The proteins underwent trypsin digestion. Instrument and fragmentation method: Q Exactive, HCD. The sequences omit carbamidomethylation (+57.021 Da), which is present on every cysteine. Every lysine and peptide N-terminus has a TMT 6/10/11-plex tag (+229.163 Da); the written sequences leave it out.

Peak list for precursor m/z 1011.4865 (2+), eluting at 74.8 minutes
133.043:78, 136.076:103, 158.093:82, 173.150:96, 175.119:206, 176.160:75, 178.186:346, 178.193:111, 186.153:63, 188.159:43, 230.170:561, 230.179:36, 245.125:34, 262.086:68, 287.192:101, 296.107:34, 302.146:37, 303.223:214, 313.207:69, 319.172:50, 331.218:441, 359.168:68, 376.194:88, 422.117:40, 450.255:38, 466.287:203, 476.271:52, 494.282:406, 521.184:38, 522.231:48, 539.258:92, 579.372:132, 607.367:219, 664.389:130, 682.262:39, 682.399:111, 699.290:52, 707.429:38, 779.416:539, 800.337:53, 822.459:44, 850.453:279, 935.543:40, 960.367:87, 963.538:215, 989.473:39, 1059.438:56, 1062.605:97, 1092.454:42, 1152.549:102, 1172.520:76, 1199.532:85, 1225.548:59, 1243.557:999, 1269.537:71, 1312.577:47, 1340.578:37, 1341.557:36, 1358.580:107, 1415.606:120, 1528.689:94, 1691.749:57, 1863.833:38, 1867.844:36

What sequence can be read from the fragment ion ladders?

The uncharged mass of the precursor at m/z 1011.4865 (2+) is 2020.958 Da.

y-ion series, C-terminus onward, starting at 19.018 (water plus a proton):
y1 175.119: +156.101 = R
y3 319.172: +144.053 = a gap that fits G + S (order open)
y4 376.194: +57.022 = G
y5 539.258: +163.064 = Y
y6 699.290: +160.032 = C(+57.02)
y7 800.337: +101.047 = T
y8 960.367: +160.030 = C(+57.02)
y9 1059.438: +99.071 = V
y10 1172.520: +113.082 = L/I
y11 1243.557: +71.037 = A
y12 1358.580: +115.023 = possibly D
y13 1415.606: +57.026 = G
y14 1528.689: +113.083 = L/I
y15 1691.749: +163.060 = Y
Delta (MH+ - last y): 330.22 = T with the terminal +229.16

b ladder, read from the N-terminal end, beginning with a proton (1.007):
b1 331.218: +330.211 = T with the terminal +229.16
b2 494.282: +163.064 = Y
b3 607.367: +113.085 = L/I
b4 664.389: +57.022 = G
b5 779.416: +115.027 = possibly D
b6 850.453: +71.037 = A
b7 963.538: +113.085 = L/I
b8 1062.605: +99.067 = V

Putting the steps together: TYLG<gap 115.027>ALVCTCYG<gap 144.053>R. This is not a full sequence. Leu and Ile weigh the same, so both are written L.

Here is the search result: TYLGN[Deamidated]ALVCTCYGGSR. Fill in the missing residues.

- N[Deamidated]: calculated 115.027, observed 115.027
- GS: calculated 144.053, observed 144.053
The peptide's calculated mass is 2020.955 Da.

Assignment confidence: high
Fragment assignments:
133.043 C(cam) immonium
136.076 Y immonium
158.093 y1-NH3
175.119 y1
230.170 cleaved tag
245.125 y2-NH3
262.086 internal CT
302.146 y3-NH3
303.223 a1
319.172 y3
331.218 b1
359.168 y4-NH3
376.194 y4
422.117 internal CTC
466.287 a2
476.271 b2-H2O
494.282 b2
521.184 internal VCTC
522.231 y5-NH3
539.258 y5
579.372 a3
607.367 b3
664.389 b4
682.262 y6-NH3
699.290 y6
779.416 b5
800.337 y7
822.459 a6
850.453 b6
935.543 a7
960.367 y8
963.538 b7
1059.438 y9
1062.605 b8
1172.520 y10
1225.548 y11-H2O
1243.557 y11
1340.578 y12-H2O
1341.557 y12-NH3
1358.580 y12
1415.606 y13
1528.689 y14
1691.749 y15